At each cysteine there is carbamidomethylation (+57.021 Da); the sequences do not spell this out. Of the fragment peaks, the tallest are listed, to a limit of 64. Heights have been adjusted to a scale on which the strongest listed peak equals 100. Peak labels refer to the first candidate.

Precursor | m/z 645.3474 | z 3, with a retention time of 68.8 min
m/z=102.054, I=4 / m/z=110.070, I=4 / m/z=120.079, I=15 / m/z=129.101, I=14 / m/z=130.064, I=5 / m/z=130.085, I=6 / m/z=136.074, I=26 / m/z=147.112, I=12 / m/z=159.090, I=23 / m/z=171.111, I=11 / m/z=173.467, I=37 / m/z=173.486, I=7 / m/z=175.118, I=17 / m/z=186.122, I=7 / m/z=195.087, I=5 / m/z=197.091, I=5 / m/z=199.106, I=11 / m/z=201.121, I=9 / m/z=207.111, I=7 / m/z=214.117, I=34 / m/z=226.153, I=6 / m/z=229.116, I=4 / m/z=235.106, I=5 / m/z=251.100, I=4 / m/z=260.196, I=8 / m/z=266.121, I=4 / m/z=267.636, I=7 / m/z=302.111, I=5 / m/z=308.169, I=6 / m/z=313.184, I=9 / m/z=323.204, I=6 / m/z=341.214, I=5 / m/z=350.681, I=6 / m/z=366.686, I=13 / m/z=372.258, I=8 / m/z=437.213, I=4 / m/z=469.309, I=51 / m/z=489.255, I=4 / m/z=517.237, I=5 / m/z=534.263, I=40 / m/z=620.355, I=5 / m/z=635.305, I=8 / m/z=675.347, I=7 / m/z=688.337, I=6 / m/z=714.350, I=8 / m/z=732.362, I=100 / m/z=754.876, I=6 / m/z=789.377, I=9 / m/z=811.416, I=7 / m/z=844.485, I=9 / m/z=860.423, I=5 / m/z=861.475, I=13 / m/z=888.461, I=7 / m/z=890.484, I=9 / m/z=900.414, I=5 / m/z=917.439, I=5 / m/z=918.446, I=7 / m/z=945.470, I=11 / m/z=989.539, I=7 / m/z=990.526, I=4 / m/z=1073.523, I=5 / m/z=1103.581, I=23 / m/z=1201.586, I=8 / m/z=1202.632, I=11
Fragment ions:
  110.07 immonium H
  120.08 immonium F
  171.11 int(LG)
  175.12 y1+
  186.12 a2+
  195.09 int(GH)
  197.09 b2-NH3+
  199.11 int(PT)
  214.12 b2+
  267.64 y4++
  308.17 int(LGH)
  313.18 b3+
  366.69 y6++
  437.21 y3+
  517.24 y4-NH3+
  534.26 y4+
  620.36 b6+
  635.31 y5+
  714.35 y6-H2O+
  732.36 y6+
  754.88 y14++
  811.42 y15++
  861.48 b8+
  888.46 y8+
  945.47 y9+
  989.54 b9+
  1073.52 y10+
  1103.58 b11+
  1201.59 y11+
  1202.63 b12+
Match: VNVLGHLQQGGVPTPFDR [secure, 99%]
Share of listed intensity explained: 55% | Backbone bonds with an ion: 14 of 17 | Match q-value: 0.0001

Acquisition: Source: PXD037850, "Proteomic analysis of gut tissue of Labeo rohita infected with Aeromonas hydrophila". Material from Labeo rohita was analysed. Sample details: material: intestine tissue; treatment: vehicle (PBS injection); time: 48 hours post infection. The protease used was trypsin. MS2 spectra: HCD, acquired on Orbitrap Fusion.